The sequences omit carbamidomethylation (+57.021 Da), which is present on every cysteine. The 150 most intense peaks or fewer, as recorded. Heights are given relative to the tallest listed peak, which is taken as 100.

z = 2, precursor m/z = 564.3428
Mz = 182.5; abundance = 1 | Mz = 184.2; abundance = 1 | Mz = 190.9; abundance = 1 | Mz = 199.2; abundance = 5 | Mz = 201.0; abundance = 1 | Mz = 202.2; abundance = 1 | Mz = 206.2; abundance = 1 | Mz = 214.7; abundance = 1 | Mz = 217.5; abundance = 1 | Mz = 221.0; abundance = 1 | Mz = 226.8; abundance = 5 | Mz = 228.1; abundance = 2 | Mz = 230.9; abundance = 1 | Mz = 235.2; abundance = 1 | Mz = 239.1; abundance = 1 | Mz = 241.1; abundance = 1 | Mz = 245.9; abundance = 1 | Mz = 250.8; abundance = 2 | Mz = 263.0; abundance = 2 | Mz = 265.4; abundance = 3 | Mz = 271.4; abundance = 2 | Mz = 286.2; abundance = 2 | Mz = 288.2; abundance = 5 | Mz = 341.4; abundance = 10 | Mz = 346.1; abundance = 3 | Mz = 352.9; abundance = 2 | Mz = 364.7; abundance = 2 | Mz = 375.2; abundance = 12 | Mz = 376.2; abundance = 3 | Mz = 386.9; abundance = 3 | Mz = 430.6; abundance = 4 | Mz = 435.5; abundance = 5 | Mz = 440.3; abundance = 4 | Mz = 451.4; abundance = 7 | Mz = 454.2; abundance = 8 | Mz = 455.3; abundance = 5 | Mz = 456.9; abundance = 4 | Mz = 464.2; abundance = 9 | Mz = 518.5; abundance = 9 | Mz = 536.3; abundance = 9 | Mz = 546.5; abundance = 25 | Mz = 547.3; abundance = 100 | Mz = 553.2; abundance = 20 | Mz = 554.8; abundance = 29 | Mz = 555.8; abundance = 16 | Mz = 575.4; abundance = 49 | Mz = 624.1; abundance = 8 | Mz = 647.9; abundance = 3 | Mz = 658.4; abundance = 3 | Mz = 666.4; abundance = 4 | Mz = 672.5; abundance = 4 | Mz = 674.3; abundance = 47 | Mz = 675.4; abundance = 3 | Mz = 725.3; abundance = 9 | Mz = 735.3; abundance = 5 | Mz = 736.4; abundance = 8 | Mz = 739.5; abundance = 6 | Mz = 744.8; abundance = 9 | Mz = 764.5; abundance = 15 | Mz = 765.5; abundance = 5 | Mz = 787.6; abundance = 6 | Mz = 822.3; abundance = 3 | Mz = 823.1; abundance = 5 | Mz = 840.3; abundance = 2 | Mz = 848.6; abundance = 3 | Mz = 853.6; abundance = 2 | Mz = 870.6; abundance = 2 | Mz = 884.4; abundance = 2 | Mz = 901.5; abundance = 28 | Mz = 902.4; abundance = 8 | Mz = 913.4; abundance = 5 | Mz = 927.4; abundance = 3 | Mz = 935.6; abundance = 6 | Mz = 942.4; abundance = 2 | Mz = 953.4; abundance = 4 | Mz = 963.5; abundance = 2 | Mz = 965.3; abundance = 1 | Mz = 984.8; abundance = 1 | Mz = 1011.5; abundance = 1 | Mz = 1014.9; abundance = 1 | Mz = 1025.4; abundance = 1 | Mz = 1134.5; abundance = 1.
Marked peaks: 575.4: y5 | 674.3: y6 | 901.5: y8 | 553.2: b5 | 375.2: y3 | 341.4: b3 | 536.3: b5-NH3 | 518.5: y4 | 736.4: b7-NH3 | 902.4: y8 M+1 | 454.2: b4 | 451.4: y8(2+) | 787.6: y7 | 935.6: b9-H2O | 199.2: a2 | 675.4: y6 M+1 | 376.2: y3 M+1
Likeliest peptide: LINLVGE[Methyl]SLR [90%]
PTMs: methylation on E7; Theoretical neutral mass: 1126.6710 Da; Mass error: +0.0 ppm; Backbone bonds with an ion: 6 of 9; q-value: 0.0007; Precursor neutral mass: 1126.671 Da; Order not shown by the fragments: S8-R10

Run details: The sample is from Homo sapiens. The study asks how the paralogous pseudokinases NRBP1 and NRBP2 regulate LINE1 retrotransposition. Endogenous NRBP1/2 was immunoprecipitated from MCF-7 cells with an antibody recognising both proteins and compared with a normal rabbit IgG control, in three replicates, to define the interactome. The sample: strain: MCF-7; material: cells; extract: immunoprecipitate, in-gel trypsin digest. Proteolytic enzyme: trypsin. Fragments were measured at unit resolution, so match them within 0.5 m/z.